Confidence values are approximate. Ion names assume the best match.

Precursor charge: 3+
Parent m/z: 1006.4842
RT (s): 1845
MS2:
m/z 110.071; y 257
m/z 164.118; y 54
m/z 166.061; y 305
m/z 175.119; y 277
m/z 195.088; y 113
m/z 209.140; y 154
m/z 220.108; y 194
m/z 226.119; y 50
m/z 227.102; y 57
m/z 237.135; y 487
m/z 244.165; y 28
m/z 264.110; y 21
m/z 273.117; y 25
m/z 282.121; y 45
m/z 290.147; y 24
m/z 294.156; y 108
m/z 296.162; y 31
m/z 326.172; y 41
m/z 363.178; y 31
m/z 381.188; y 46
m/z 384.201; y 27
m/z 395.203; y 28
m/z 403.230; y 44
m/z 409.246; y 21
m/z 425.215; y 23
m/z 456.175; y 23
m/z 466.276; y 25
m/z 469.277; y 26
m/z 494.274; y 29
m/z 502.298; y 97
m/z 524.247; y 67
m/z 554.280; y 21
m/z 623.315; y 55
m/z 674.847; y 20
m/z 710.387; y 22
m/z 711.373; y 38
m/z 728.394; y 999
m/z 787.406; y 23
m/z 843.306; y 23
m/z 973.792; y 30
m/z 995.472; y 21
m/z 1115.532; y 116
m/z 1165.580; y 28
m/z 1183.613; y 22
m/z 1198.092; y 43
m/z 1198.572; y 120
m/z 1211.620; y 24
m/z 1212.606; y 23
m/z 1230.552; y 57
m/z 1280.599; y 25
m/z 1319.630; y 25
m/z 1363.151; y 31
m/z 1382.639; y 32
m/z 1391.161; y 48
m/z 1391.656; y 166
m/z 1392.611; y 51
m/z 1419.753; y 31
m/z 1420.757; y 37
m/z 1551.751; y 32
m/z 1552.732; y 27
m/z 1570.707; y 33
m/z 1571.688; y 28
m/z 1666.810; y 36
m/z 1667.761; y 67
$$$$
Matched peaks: y1 = 175.119, y2 = 290.147, y3 = 403.230, y4 = 502.298, y6 = 728.394, y10 = 1115.532, y11 = 1230.552, y14 = 1570.707, y25 2+ = 1391.161, b2 = 237.135, b3 = 294.156, b4 = 381.188, b5 = 494.274, b6 = 623.315, y2-NH3 = 273.117, y6-H2O = 710.387, y6-NH3 = 711.373, y25-NH3 2+ = 1382.639, b4-H2O = 363.178, b8-H2O 2+ = 425.215, a2 = 209.140, a5 = 466.276, int HG = 195.088, int PQ = 226.119, int EP = 227.102, int HGS-H2O = 264.110, int HGS = 282.121, int PEV = 326.172, int HGSL = 395.203, int PQDD = 456.175, int PEVLD = 554.280, Imm-H = 110.071
Putative peptide: VHGSLEPFRPQQAPQDDGSQDPEVLDR
How sure: almost certain
Modified residues: none
Precursor mass error: +1.1 ppm
Share of listed intensity explained: 67%
Bond coverage: 13 of 26
Neutral mass: 3016.431 Da

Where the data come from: Recorded for this sample: run type: standard. Peptide fragmentation: HCD. Sample: chemically synthesised peptides.